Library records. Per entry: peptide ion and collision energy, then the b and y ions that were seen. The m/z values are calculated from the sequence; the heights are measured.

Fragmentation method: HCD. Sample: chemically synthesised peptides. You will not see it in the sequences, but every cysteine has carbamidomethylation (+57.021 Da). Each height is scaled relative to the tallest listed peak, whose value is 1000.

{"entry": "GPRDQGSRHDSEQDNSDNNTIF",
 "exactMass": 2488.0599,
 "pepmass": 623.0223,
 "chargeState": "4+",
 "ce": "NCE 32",
 "data": [[166.086, 1000, "y(1)+"], [279.170, 300, "y(2)+"], [398.518, 140, "b(11)+++"], [426.210, 300, "b(4)+"], [427.715, 70, "b(8)++"], [441.533, 210, "b(12)+++"], [484.219, 330, "b(13)+++"], [496.244, 70, "b(9)++"], [522.561, 430, "b(14)+++"], [553.758, 460, "b(10)++"], [554.268, 240, "b(5)+"], [560.575, 280, "b(15)+++"], [589.586, 250, "b(16)+++"], [597.274, 200, "b(11)++"], [627.928, 380, "b(17)+++"], [661.795, 650, "b(12)++"], [665.943, 450, "b(18)+++"], [703.957, 500, "b(19)+++"], [725.825, 500, "b(13)++"], [726.969, 80, "y(19)+++"], [737.640, 310, "b(20)+++"], [783.338, 670, "b(14)++"], [840.359, 430, "b(15)++"], [883.875, 270, "b(16)++"], [924.406, 70, "y(8)+"], [941.389, 650, "b(17)++"], [998.410, 440, "b(18)++"]]}

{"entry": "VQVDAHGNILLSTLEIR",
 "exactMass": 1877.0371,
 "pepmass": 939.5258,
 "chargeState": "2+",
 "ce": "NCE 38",
 "data": [[175.119, 410, "y(1)+"], [228.134, 830, "b(2)+"], [288.203, 600, "y(2)+"], [417.246, 60, "y(3)+"], [442.230, 120, "b(4)+"], [530.330, 50, "y(4)+"], [631.377, 50, "y(5)+"], [650.326, 60, "b(6)+"], [683.396, 60, "y(12)++"], [707.347, 50, "b(7)+"], [718.409, 370, "y(6)+"], [821.390, 150, "b(8)+"], [831.493, 320, "y(7)+"], [934.474, 50, "b(9)+"], [944.578, 520, "y(8)+"], [1047.558, 110, "b(10)+"], [1057.662, 220, "y(9)+"], [1171.704, 290, "y(10)+"], [1228.726, 1000, "y(11)+"], [1365.785, 270, "y(12)+"], [1436.822, 140, "y(13)+"], [1551.849, 50, "y(14)+"]]}

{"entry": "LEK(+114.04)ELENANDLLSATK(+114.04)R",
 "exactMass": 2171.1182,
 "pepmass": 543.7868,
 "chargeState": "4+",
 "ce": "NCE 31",
 "data": [[175.119, 140, "y(1)+"], [243.134, 190, "b(2)+"], [259.656, 30, "y(3)++"], [295.174, 20, "y(4)++"], [338.690, 40, "y(5)++"], [417.257, 100, "y(2)+"], [485.272, 120, "b(3)+"], [518.305, 310, "y(3)+"], [521.264, 40, "b(8)++"], [578.286, 30, "b(9)++"], [589.342, 310, "y(4)+"], [614.314, 130, "b(4)+"], [635.799, 80, "b(10)++"], [676.374, 1000, "y(5)+"], [692.341, 20, "b(11)++"], [727.398, 90, "b(5)+"], [789.458, 290, "y(6)+"], [856.441, 70, "b(6)+"], [902.542, 60, "y(7)+"], [970.484, 30, "b(7)+"], [1017.569, 40, "y(8)+"], [1041.521, 20, "b(8)+"]]}

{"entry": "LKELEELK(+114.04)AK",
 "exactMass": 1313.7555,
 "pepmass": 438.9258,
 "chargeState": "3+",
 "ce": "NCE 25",
 "data": [[147.113, 90, "y(1)+"], [218.150, 400, "y(2)+"], [230.648, 30, "y(3)++"], [242.186, 110, "b(2)+"], [287.190, 100, "y(4)++"], [307.181, 120, "b(5)++"], [351.711, 10, "y(5)++"], [371.229, 100, "b(3)+"], [371.703, 110, "b(6)++"], [428.245, 20, "b(7)++"], [460.288, 1000, "y(3)+"], [484.313, 70, "b(4)+"], [537.295, 20, "y(8)++"], [549.314, 50, "b(8)++"], [573.372, 530, "y(4)+"], [601.343, 450, "y(9)++"], [613.356, 200, "b(5)+"], [702.414, 330, "y(5)+"], [742.398, 490, "b(6)+"], [831.457, 60, "y(6)+"], [855.482, 90, "b(7)+"], [944.541, 10, "y(7)+"]]}

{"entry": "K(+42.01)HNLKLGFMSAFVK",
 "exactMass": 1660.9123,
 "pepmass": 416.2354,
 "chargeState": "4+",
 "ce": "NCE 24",
 "data": [[147.113, 190, "y(1)+"], [197.128, 20, "y(3)++"], [232.647, 20, "y(4)++"], [246.181, 190, "y(2)+"], [276.163, 80, "y(5)++"], [332.200, 130, "b(5)++"], [388.742, 60, "b(6)++"], [393.250, 370, "y(3)+"], [417.253, 390, "b(7)++"], [464.287, 340, "y(4)+"], [490.787, 830, "b(8)++"], [551.319, 1000, "y(5)+"], [556.308, 100, "b(9)++"], [599.824, 20, "b(10)++"], [663.394, 40, "b(5)+"], [682.359, 60, "y(6)+"], [776.478, 30, "b(6)+"], [833.499, 200, "b(7)+"], [980.568, 70, "b(8)+"]]}

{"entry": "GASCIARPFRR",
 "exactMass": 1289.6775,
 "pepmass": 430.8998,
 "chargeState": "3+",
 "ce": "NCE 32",
 "data": [[129.066, 1000, "b(2)+"], [175.119, 820, "y(1)+"], [216.098, 60, "b(3)+"], [288.174, 80, "y(4)++"], [366.225, 30, "y(5)++"], [401.743, 230, "y(6)++"], [458.285, 400, "y(7)++"], [478.288, 10, "y(3)+"], [538.301, 440, "y(8)++"], [558.790, 20, "b(10)++"], [575.341, 90, "y(4)+"], [581.817, 930, "y(9)++"], [617.335, 20, "y(10)++"]]}

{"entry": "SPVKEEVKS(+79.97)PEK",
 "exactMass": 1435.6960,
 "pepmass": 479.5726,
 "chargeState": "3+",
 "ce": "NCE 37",
 "data": [[147.113, 800, "y(1)+"], [185.092, 640, "b(2)+"], [276.155, 150, "y(2)+"], [284.160, 180, "b(3)+"], [334.654, 120, "y(5)++"], [373.208, 1000, "y(3)+"], [384.189, 170, "y(6)++"], [385.208, 60, "b(7)++"], [449.256, 50, "b(8)++"], [540.207, 160, "y(4)+"], [541.298, 190, "b(5)+"], [577.279, 260, "y(9)++"], [626.813, 170, "y(10)++"], [668.302, 240, "y(5)+"], [670.341, 380, "b(6)+"], [675.339, 50, "y(11)++"], [767.370, 50, "y(6)+"], [769.409, 270, "b(7)+"], [896.412, 60, "y(7)+"], [897.504, 50, "b(8)+"], [1025.455, 100, "y(8)+"]]}

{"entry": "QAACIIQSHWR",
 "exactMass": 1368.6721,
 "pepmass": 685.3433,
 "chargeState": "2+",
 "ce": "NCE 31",
 "data": [[175.119, 290, "y(1)+"], [200.103, 240, "b(2)+"], [271.140, 360, "b(3)+"], [361.198, 210, "y(2)+"], [431.171, 40, "b(4)+"], [498.257, 260, "y(3)+"], [544.255, 50, "b(5)+"], [550.277, 150, "y(8)++"], [585.289, 510, "y(4)+"], [585.795, 110, "y(9)++"], [713.348, 620, "y(5)+"], [826.432, 1000, "y(6)+"], [939.516, 420, "y(7)+"], [1099.547, 460, "y(8)+"], [1170.584, 500, "y(9)+"]]}

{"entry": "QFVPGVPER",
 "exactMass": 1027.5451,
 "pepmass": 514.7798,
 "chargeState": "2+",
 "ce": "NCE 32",
 "data": [[175.119, 50, "y(1)+"], [276.134, 170, "b(2)+"], [327.682, 220, "y(6)++"], [375.203, 130, "b(3)+"], [401.214, 130, "y(3)+"], [500.283, 20, "y(4)+"], [557.304, 90, "y(5)+"], [654.357, 1000, "y(6)+"], [753.425, 160, "y(7)+"], [900.494, 20, "y(8)+"]]}